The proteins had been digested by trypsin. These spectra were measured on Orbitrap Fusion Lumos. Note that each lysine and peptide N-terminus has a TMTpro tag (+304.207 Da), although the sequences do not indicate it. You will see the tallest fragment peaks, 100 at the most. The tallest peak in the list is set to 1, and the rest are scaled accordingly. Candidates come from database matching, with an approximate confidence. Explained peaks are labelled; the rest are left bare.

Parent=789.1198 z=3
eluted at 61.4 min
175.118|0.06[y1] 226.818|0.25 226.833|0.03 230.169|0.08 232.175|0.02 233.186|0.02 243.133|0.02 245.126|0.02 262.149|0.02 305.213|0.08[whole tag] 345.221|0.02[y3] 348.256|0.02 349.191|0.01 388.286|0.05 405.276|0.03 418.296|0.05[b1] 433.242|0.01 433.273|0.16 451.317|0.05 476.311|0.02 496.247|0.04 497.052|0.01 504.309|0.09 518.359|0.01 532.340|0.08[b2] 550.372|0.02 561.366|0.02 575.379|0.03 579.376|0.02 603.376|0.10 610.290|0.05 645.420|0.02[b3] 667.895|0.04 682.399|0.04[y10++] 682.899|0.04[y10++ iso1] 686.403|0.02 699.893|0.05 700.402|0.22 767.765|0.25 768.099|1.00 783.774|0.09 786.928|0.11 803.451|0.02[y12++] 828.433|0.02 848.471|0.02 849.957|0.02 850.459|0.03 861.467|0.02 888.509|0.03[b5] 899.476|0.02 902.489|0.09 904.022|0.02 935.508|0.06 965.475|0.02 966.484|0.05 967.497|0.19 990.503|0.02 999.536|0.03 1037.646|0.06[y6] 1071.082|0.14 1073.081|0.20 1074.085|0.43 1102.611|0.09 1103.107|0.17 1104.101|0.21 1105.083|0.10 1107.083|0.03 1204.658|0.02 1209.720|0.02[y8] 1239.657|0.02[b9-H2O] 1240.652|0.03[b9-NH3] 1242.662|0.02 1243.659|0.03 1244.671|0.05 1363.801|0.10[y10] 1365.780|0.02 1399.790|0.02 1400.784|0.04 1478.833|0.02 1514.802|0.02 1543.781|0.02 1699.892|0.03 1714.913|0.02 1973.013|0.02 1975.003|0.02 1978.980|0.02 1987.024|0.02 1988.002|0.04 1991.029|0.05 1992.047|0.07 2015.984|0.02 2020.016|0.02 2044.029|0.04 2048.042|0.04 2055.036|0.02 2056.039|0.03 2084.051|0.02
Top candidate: LNIDQNPGTAPKYGIR
Conf.: probable
Calculated mass: 2364.3411 Da | Explained intensity: 11% | Precursor neutral mass: 2364.338 Da
Further peaks fit a co-eluting peptide: QAVTM(+15.99)DKPFLNAYSR (3+), giving y2 262.149, y4 496.247, b2 504.309, b3 603.376, y5 610.290, b6 966.484, y8 967.497, y9 1399.790